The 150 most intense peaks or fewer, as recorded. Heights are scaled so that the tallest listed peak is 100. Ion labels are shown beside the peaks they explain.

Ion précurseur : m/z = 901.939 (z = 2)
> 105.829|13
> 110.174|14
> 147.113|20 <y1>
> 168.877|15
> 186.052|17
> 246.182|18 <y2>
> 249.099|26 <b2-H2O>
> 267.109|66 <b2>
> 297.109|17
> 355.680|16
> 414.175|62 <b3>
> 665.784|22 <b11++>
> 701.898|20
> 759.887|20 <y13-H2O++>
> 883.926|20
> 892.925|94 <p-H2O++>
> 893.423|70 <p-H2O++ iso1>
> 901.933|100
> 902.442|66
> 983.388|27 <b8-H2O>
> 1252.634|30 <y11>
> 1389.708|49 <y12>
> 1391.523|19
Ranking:
1. EHFHTYGEIESINVK | 0.90
Modifications: none
Chemical formula: C81H119N21O26
Monoisotopic mass: 1801.8635 Da
Matched intensity: 61%
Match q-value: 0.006

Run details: The sample comes from Periplaneta americana. Digest: trypsin. Instrument: Q Exactive, HCD.